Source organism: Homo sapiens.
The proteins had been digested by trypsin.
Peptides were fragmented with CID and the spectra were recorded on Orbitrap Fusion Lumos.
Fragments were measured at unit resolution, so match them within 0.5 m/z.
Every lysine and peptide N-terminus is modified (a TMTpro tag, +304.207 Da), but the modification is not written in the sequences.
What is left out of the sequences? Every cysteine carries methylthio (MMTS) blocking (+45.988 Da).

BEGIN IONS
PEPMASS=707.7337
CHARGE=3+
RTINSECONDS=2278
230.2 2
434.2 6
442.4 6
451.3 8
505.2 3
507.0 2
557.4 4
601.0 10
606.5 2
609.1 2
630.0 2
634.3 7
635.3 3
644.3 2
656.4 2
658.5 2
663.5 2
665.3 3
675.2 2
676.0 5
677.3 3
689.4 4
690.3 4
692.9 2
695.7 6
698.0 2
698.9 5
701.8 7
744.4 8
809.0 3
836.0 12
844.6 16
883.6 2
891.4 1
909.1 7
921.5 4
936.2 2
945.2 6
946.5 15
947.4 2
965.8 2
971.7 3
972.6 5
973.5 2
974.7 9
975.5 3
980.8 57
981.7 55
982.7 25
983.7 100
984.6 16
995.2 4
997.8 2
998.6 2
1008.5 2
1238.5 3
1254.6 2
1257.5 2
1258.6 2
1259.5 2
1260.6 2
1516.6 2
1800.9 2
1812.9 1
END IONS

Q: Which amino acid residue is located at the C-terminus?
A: K, that is, lysine.

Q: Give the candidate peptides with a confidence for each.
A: EAEASESTEKK - very high, 99%

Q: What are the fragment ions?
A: 844.6 (y10²⁺), 836.0 (b10²⁺), 601.0 (y5²⁺), 451.3 (y1), 744.4 (y8²⁺), 634.3 (b3), 701.8 (prec-H2O³⁺), 442.4 (y2²⁺), 921.5 (b6), 505.2 (b2), 635.3 (b3 isotope), 809.0 (y9²⁺), 665.3 (y6²⁺), 677.3 (a4), 1238.5 (b9), 883.6 (y2), 507.0 (y3²⁺), 656.4 (y6-H2O²⁺), 606.5 (a3), 1008.5 (b7)

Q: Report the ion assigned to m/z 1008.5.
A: Peak at m/z 1008.5, assigned b7: the first 7 residues (EAEASES), charge 1+.

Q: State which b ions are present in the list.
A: b2, b3, b6, b7, b9 and b10.

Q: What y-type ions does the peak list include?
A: y1, y2, y3, y5, y6, y8, y9 and y10.